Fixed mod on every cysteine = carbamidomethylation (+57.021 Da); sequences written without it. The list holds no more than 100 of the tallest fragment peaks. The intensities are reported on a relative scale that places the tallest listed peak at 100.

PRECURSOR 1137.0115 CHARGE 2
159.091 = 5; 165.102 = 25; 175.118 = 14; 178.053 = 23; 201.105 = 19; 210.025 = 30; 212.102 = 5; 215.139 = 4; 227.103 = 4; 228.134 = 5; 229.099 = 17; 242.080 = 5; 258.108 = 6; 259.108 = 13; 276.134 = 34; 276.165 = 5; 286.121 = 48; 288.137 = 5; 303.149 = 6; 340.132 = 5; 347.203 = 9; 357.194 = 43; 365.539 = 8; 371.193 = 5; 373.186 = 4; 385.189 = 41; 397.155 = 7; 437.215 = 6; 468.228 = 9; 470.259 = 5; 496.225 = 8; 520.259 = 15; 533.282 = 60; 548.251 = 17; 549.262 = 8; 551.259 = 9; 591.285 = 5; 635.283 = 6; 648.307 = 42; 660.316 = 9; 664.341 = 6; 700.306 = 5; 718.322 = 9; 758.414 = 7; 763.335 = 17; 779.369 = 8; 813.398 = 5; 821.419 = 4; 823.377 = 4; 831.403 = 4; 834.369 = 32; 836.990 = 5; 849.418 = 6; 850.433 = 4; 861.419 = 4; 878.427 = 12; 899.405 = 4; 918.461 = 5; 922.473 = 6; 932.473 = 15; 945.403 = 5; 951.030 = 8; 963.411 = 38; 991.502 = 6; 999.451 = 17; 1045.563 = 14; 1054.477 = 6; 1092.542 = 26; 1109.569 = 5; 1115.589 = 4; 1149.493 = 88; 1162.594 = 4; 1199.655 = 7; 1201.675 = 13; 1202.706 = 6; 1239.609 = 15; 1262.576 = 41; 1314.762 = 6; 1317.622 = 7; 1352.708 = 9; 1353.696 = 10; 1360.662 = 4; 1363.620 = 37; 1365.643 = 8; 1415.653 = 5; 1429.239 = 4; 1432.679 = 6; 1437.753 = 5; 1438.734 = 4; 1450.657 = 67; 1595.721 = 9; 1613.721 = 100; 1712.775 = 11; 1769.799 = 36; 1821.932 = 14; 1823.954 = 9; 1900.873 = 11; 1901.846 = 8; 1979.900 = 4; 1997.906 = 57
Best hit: FQPMGVYSTLWEADDWATR [very likely]
PTMs: none
Elemental formula: C104H145N25O31S
Mass error: -7.7 ppm
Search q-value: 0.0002
Neutral mass: 2272.008 Da
Residues the ladder does not order: F1-Q2
Marked peaks: [(159.09, "immonium W"), (175.12, "y1+"), (201.11, "internal-PM-CO"), (215.14, "internal-TL"), (229.10, "internal-PM"), (259.11, "b2-NH3+"), (276.13, "b2+"), (276.17, "y2+"), (286.12, "internal-PMG"), (288.14, "internal-MGV"), (347.20, "y3+"), (373.19, "b3+"), (385.19, "internal-PMGV"), (533.28, "y4+"), (548.25, "internal-PMGVY"), (635.28, "internal-PMGVYS"), (648.31, "y5+"), (660.32, "b6+"), (763.34, "y6+"), (823.38, "b7+"), (834.37, "y7+"), (945.40, "y8-H2O+"), (963.41, "y8+"), (999.45, "y17++"), (1054.48, "y18-H2O++"), (1149.49, "y9+"), (1262.58, "y10+"), (1363.62, "y11+"), (1450.66, "y12+"), (1595.72, "y13-H2O+"), (1613.72, "y13+"), (1712.78, "y14+"), (1769.80, "y15+")]

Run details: The specimen is from Arabidopsis thaliana. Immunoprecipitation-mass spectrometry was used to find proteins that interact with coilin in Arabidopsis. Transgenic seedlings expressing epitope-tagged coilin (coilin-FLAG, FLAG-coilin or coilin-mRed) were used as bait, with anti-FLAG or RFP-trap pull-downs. Experimental condition: strain: Col-0; material: seedlings; time: 2 weeks old. The proteins underwent trypsin digestion. The peptide ions were fragmented by HCD; the mass spectrometer was Q Exactive.